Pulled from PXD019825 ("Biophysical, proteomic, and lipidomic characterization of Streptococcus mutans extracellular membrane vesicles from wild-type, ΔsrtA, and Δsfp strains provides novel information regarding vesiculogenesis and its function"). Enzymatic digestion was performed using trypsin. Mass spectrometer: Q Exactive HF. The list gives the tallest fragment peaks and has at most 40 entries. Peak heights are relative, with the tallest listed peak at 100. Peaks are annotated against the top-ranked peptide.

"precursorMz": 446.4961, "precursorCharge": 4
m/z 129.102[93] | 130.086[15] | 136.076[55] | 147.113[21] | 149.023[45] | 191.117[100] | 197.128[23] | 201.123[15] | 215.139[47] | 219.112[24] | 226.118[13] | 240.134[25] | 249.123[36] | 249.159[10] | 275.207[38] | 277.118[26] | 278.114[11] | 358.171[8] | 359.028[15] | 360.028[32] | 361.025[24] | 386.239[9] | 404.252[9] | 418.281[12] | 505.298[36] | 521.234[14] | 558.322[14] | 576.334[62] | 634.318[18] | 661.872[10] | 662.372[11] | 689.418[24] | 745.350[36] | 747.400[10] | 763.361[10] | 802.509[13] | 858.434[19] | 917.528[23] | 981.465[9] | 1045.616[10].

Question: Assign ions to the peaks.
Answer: {"147.11": "y1 +K", "275.21": "y2 +K", "404.25": "y3 +E", "505.30": "y4 +T", "576.33": "y5 +A", "689.42": "y6 +L", "802.51": "y7 +L", "917.53": "y8 +D", "1045.62": "y9 +K", "661.87": "y11^2+ +YN", "219.11": "b2 +AF", "981.47": "b8", "129.10": "y1-H2O", "130.09": "y1-NH3", "386.24": "y3-H2O", "558.32": "y5-H2O", "191.12": "a2", "249.12": "internal-FE-CO", "277.12": "internal-FE", "278.11": "internal-YN", "358.17": "internal-NKD", "521.23": "internal-YNKD", "136.08": "imm. Y", "662.37": "y11^2+ isotope"}

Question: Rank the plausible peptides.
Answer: AFEIYNKDLLATEKK (firm, 99%)